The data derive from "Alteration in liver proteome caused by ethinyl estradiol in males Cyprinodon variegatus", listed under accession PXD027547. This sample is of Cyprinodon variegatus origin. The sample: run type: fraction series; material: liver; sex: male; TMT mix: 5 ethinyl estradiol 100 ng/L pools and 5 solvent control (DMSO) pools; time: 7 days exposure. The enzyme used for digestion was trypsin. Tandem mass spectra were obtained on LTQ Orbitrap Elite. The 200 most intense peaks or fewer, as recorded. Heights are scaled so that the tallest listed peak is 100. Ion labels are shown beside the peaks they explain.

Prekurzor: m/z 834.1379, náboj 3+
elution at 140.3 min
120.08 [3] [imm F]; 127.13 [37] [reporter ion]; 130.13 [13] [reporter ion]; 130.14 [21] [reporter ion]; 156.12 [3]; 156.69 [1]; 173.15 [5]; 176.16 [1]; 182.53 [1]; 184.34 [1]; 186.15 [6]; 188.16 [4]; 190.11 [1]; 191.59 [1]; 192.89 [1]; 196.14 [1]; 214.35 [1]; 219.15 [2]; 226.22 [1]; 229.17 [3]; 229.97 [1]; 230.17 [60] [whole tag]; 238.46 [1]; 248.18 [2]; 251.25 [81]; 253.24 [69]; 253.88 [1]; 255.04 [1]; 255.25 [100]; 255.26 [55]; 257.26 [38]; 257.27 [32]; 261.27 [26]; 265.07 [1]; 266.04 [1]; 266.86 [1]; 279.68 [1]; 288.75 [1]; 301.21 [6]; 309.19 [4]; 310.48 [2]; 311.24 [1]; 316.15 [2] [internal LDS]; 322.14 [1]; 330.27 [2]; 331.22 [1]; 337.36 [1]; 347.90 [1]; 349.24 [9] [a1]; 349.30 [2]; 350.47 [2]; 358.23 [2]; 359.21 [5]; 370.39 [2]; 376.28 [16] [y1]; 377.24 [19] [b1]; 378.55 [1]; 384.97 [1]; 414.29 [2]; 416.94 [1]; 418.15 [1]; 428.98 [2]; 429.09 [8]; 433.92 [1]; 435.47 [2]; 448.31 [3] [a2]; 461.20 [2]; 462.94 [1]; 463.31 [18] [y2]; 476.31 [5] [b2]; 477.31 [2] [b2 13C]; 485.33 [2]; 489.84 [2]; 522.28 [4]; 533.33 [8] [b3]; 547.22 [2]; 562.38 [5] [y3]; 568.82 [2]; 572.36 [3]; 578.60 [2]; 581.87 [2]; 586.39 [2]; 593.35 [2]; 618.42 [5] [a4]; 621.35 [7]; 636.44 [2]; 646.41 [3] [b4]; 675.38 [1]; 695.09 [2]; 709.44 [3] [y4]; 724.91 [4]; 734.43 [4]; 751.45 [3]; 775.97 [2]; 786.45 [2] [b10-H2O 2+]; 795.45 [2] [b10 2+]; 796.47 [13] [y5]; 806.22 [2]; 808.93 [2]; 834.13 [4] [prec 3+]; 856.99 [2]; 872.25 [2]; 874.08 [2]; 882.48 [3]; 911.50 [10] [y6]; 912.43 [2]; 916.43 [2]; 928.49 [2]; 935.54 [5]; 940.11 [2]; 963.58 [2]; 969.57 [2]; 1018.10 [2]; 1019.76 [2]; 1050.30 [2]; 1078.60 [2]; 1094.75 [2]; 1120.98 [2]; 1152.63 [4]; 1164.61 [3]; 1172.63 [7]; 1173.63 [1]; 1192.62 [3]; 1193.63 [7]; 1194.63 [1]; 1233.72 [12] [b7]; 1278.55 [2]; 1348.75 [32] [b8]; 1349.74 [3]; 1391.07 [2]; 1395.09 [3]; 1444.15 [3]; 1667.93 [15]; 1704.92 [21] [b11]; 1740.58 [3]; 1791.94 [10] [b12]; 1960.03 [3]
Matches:
  [TMT6plex]-FVGIK[TMT6plex]DDDQLDSFVSK[TMT6plex] (0.99)
PTMs: a TMT 6/10/11-plex tag on the N-terminus, a TMT 6/10/11-plex tag on K5 and a TMT 6/10/11-plex tag on K16
Monoisotopic mass: 2499.3829 Da
Precursor error: +3.6 ppm
Share of listed intensity explained: 34%
Cleavages seen: 12 of 15
Source protein: Thioredoxin, mitochondrial (A0A3Q2DV83)
Likely also present: [TMT6plex]-EYVLPSFEVK[TMT6plex] (2+, m/z 834.98): 522.28 is b2, 621.35 is b3, 734.43 is b4, 751.45 is y4, 935.54 is y6, 1194.63 is b8